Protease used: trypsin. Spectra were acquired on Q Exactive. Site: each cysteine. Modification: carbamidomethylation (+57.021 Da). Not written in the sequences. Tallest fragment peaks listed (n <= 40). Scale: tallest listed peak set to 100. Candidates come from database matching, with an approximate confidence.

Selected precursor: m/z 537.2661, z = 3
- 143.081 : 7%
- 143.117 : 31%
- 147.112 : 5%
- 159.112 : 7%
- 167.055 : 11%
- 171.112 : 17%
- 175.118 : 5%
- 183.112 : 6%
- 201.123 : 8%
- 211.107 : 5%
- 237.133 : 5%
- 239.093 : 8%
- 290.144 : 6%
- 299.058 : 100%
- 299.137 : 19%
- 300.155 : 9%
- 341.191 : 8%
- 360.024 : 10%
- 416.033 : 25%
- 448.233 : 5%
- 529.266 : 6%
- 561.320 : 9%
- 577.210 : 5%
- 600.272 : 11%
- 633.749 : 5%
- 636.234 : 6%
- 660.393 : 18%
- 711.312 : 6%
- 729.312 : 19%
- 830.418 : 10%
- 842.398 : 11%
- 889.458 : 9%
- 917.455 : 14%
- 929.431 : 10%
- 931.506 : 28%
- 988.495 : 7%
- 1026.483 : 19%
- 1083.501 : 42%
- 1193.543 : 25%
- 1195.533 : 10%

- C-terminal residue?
  Lysine [K].

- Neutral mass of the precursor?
  1608.776 Da, calculated as (m/z − 1.00728) × 3.

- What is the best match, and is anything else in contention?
  AVEVQGPSLESGDHGK
Assignment confidence: secure

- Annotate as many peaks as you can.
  {"143.117": "a2", "147.112": "y1", "171.112": "b2", "300.155": "b3", "341.191": "y3", "600.272": "y6", "729.312": "y7", "842.398": "y8", "929.431": "y9", "1026.483": "y10", "1083.501": "y11", "1193.543": "y12-H2O"}

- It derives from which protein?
  Neuroblast differentiation-associated protein AHNAK (AHNAK, Q09666), residues 288 to 303.

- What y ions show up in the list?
  y1, y3, y6, y7, y8, y9, y10 and y11.

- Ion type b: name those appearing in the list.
  b2 and b3.

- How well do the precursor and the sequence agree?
  Theory gives m/z 537.2654; the error is then +1.3 ppm.